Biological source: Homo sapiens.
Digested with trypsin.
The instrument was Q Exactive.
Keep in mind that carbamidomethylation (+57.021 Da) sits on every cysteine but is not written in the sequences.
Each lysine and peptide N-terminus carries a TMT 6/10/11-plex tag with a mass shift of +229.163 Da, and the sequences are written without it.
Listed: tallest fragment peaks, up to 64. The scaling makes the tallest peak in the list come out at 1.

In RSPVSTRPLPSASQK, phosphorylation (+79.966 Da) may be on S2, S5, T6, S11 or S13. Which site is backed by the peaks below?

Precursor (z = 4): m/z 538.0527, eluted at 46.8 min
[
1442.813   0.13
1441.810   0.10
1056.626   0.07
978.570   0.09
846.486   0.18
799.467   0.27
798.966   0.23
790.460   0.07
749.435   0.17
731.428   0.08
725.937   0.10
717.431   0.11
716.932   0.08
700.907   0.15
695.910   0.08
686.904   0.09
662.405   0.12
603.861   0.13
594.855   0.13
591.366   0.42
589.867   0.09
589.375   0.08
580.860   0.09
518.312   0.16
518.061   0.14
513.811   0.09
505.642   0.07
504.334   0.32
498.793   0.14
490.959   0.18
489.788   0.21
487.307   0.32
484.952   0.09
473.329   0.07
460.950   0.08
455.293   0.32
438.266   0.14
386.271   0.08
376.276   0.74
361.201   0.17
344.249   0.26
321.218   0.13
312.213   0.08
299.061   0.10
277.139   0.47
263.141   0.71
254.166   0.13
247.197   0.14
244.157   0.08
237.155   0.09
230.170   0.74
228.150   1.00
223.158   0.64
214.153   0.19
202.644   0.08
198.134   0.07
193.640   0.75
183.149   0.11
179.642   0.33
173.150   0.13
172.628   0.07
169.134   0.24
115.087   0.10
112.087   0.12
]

Ion evidence (b2++ at 277.139, y11++ at 700.907 and y13++ at 798.966) fits S2, not S5. The observation of b2++ at 277.139, y11++ at 700.907 and y13++ at 798.966 is consistent with S2 and inconsistent with T6. When tested against b2++ at 277.139, y13++ at 798.966 and y6 at 846.486, the placement at S2 holds and the placement at S11 does not. The modified site is S2, giving RS(+79.97)PVSTRPLPSASQK.

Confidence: near certain, 99%
Peak annotations:
  376.276 y1
  504.334 y2
  591.366 y3
  662.405 y4
  749.435 y5
  846.486 y6
  1056.626 y8
  700.907 y11++
  798.966 y13++
  386.271 b1
  193.640 b1++
  277.139 b2++
  487.307 y2-NH3
  244.157 y2-NH3++
  731.428 y5-H2O
  790.460 y13-NH3++
  455.293 b2-H3PO4
  228.150 b2-H3PO4++
  112.087 Imm-R-NH3
  230.170 tag ion
  799.467 y13++ 13C